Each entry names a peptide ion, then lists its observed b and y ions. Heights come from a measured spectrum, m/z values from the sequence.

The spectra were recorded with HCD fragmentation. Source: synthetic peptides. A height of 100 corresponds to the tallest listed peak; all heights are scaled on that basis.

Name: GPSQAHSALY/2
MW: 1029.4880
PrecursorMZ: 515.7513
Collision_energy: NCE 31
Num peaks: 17
155.081 22 b2
182.081 100 y1
242.114 5 b3
295.165 24 y2
333.154 6 b7++
368.672 18 b8++
425.214 8 b9++
441.209 4 b5
487.241 8 y9++
578.268 13 b6
590.293 11 y5
661.330 9 y6
665.300 13 b7
736.337 77 b8
789.389 6 y7
849.421 58 b9
876.421 25 y8

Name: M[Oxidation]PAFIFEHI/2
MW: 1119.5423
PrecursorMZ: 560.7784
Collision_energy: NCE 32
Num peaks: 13
132.102 17 y1
245.095 35 b2
269.161 100 y2
316.133 24 b3
398.203 16 y3
487.261 20 y8++
545.272 65 y4
576.285 10 b5
658.356 17 y5
805.424 41 y6
852.396 14 b7
876.461 30 y7
973.514 16 y8

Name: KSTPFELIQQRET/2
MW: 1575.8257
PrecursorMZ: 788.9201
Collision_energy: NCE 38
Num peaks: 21
120.066 4 y1
216.134 17 b2
317.182 20 b3
405.209 16 y3
533.268 22 y4
561.303 1 b5
582.306 2 y9++
630.833 6 y10++
661.326 48 y5
681.357 2 y11++
690.346 2 b6
729.391 2 b12++
774.410 53 y6
803.430 3 b7
887.495 59 y7
916.514 3 b8
1016.537 47 y8
1163.605 36 y9
1260.658 100 y10
1361.706 7 y11
1448.738 8 y12

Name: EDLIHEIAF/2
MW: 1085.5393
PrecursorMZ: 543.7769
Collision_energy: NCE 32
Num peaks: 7
166.086 100 y1
237.123 25 y2
608.304 14 b5
729.393 9 y6
737.346 36 b6
850.430 16 b7
921.468 12 b8

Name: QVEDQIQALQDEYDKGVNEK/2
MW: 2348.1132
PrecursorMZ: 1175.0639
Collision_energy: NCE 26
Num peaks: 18
390.198 67 y3
472.204 17 b4
546.288 83 y5
600.262 50 b5
674.383 100 y6
713.346 67 b6
789.410 33 y7
912.442 33 b8
939.466 100 y16++
952.473 33 y8
996.979 50 y17++
1025.526 33 b9
1061.500 50 y18++
1081.516 67 y9
1196.543 50 y10
1324.602 50 y11
1437.686 50 y12
1508.723 33 y13

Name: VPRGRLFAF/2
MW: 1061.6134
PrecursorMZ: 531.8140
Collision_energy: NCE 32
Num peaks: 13
166.086 100 y1
197.128 4 b2
237.123 34 y2
283.680 27 b5++
340.222 9 b6++
353.230 10 b3
355.703 10 y6++
413.756 20 b7++
433.753 21 y7++
449.275 35 b8++
482.280 59 y8++
566.352 4 b5
710.398 48 y6

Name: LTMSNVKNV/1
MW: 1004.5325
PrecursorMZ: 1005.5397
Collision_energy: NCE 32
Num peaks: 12
215.139 23 b2
232.129 16 y2
360.224 100 y3
433.212 21 b4
459.293 26 y4
547.254 38 b5
573.336 16 y5
646.323 83 b6
660.367 19 y6
774.418 17 b7
791.408 14 y7
888.461 46 b8

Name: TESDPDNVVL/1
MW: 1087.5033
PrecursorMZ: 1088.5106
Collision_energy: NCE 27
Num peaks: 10
231.098 5 b2
318.130 2 b3
433.157 9 b4
444.282 1 y4
645.236 6 b6
656.361 24 y6
759.279 24 b7
771.388 1 y7
858.348 100 b8
957.416 24 b9

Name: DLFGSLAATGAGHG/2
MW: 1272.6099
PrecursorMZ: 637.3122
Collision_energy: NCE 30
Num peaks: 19
213.098 16 y2
229.118 77 b2
270.120 16 y3
341.157 9 y4
376.187 15 b3
398.178 27 y5
433.208 14 b4
499.226 59 y6
520.240 12 b5
523.257 11 y12++
570.263 81 y7
633.324 5 b6
641.300 100 y8
704.361 6 b7
754.384 38 y9
775.398 1 b8
841.416 33 y10
898.438 89 y11
1045.506 33 y12

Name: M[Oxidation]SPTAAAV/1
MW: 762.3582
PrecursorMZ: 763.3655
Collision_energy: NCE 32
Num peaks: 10
189.123 10 y2
235.075 65 b2
260.160 4 y3
332.127 16 b3
433.175 29 b4
504.212 37 b5
529.298 100 y6
575.249 43 b6
616.330 4 y7
646.286 42 b7

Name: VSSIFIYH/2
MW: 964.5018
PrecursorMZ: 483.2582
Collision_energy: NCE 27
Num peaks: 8
156.077 100 y1
187.108 21 b2
319.140 26 y2
432.224 10 y3
579.293 33 y4
692.377 9 y5
779.409 34 y6
866.441 37 y7

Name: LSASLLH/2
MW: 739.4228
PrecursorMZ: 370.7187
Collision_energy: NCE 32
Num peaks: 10
156.077 100 y1
201.123 7 b2
269.161 17 y2
272.160 2 b3
359.193 4 b4
382.245 4 y3
469.277 7 y4
472.277 2 b5
540.314 7 y5
627.346 14 y6

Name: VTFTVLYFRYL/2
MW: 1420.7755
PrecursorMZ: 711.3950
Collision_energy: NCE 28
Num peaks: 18
132.102 1 y1
201.123 24 b2
295.165 8 y2
348.192 5 b3
449.239 18 b4
451.266 11 y3
548.308 6 b5
564.316 3 b9++
598.335 32 y4
611.337 2 y9++
661.392 4 b6
761.398 63 y5
874.482 100 y6
973.551 30 y7
1074.598 29 y8
1127.625 7 b9
1221.667 24 y9
1322.714 5 y10

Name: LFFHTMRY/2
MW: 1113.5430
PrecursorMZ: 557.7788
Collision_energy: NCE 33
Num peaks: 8
182.081 11 y1
261.160 54 b2
338.182 14 y2
354.168 100 y5++
389.191 10 b6++
427.703 25 y6++
469.223 34 y3
501.237 20 y7++